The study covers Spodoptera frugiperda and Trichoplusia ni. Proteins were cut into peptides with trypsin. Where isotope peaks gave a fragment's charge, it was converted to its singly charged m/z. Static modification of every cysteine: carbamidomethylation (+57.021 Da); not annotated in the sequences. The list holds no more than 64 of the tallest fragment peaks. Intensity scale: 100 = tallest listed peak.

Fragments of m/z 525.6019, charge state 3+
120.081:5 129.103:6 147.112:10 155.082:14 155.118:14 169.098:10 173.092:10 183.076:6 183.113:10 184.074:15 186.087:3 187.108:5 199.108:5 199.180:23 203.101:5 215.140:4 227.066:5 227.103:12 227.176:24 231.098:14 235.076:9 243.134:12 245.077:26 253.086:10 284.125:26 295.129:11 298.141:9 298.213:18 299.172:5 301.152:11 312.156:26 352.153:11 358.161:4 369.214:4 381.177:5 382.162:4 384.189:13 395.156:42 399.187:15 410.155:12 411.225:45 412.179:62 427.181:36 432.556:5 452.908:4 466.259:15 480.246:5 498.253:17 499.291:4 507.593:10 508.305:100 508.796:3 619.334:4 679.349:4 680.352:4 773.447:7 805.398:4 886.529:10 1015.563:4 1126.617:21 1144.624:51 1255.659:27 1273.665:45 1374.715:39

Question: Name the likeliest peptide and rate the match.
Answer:
1) EATEEELERLLDK (99%)

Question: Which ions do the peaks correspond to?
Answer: 147.112 (y1), 773.447 (y6), 886.529 (y7), 1015.563 (y8), 1144.624 (y9), 1273.665 (y10), 1374.715 (y11), 129.103 (y1-18), 499.291 (y8-18^2), 1126.617 (y9-18), 1255.659 (y10-18), 679.349 (y11-17^2), 183.076 (b2-18), 284.125 (b3-18), 173.092 (a2)

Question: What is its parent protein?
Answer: Cullin-4A (LOC118273587, A0A9R0DXA0, Spodoptera frugiperda), residues 457 to 469 (shared; other genes: 2).